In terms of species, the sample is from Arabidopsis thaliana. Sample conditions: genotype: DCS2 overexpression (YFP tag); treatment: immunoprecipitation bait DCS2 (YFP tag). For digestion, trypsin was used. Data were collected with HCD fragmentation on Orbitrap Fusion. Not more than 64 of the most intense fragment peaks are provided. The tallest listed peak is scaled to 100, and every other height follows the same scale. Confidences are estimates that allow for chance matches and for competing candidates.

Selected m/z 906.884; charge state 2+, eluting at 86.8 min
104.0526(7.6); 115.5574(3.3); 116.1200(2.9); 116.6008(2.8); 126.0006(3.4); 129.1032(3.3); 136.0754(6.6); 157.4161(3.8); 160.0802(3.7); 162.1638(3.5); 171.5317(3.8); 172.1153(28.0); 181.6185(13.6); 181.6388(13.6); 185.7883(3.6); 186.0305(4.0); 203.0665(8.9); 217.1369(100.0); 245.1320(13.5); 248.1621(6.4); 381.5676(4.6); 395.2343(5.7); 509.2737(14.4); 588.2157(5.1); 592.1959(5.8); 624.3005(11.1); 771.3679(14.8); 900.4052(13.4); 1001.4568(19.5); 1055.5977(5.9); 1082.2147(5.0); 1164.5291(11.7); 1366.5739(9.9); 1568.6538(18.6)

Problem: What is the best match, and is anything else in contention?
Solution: MISDSDYTEFDNFTK
Estimated confidence: very strong, 99%
Runners-up: none

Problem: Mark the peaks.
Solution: 104.0526 [M immonium], 129.1032 [y1-H2O], 136.0754 [Y immonium], 203.0665 [internal-SD], 217.1369 [a2], 245.1320 [b2], 248.1621 [y2], 395.2343 [y3], 509.2737 [y4], 624.3005 [y5], 771.3679 [y6], 900.4052 [y7], 1001.4568 [y8], 1164.5291 [y9], 1366.5739 [y11], 1568.6538 [y13]

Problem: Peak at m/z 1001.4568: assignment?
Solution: The ion y8 gives the peak at m/z 1001.4568; it corresponds to the last 8 residues (TEFDNFTK), charge 1+.

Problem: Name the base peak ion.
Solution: Ion: a2. m/z: 217.1369. Corresponds to the first 2 residues (MI), charge 1+, minus CO.